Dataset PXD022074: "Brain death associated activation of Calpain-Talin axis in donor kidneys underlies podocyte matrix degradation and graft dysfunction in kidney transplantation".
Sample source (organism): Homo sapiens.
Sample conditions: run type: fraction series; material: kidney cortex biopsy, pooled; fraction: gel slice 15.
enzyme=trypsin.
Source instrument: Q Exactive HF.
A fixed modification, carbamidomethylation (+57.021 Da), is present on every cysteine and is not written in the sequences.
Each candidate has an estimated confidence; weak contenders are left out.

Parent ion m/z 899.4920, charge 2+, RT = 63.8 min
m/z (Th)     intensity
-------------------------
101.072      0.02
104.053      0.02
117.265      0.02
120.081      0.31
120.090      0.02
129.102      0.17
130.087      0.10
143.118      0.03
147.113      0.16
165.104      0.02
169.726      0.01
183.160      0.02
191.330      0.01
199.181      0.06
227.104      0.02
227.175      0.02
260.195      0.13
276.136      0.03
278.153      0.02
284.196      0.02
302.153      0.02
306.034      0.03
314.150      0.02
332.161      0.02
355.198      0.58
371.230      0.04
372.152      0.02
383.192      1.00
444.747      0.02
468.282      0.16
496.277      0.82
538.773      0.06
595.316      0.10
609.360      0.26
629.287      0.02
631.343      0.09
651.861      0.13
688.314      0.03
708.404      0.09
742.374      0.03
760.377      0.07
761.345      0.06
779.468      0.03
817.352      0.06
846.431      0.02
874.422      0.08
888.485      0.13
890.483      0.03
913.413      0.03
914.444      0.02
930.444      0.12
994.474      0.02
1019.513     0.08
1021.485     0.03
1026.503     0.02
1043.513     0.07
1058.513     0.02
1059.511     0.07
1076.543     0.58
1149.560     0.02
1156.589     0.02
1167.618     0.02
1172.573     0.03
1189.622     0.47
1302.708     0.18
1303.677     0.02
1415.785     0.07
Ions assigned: 101.072 is imm Q; 104.053 is imm M; 129.102 is y1-H2O; 130.087 is y1-NH3; 147.113 is y1; 199.181 is LL-CO internal; 227.175 is LL internal; 260.195 is y2; 284.196 is GLL internal; 302.153 is LGM internal; 355.198 is a4; 371.230 is y3-H2O; 372.152 is ENQ internal; 383.192 is b4; 468.282 is a5; 496.277 is b5; 538.773 is y9 2+; 595.316 is y10 2+; 609.360 is b6; 631.343 is y5; 651.861 is y11 2+; 708.404 is y12 2+; 742.374 is y6-H2O; 760.377 is y6; 779.468 is b8; 888.485 is y7; 890.483 is precursor-H2O 2+; 1019.513 is y8; 1058.513 is y9-H2O; 1059.511 is y9-NH3; 1076.543 is y9; 1189.622 is y10; 1302.708 is y11; 1415.785 is y12
Suggested sequence: [-17.0265]-QTGLLLLGMKENQELK (very strong, 99%)
Formula: C79H136N20O25S; Theoretical neutral mass: 1796.9706 Da; Share of listed intensity explained: 82%; Backbone bonds with an ion: 10 of 15; Protein match: Peroxisomal sarcosine oxidase (PIPOX, Q9P0Z9); Residues: 89-104; Taxon: Homo sapiens; Observed mass: 1796.969 Da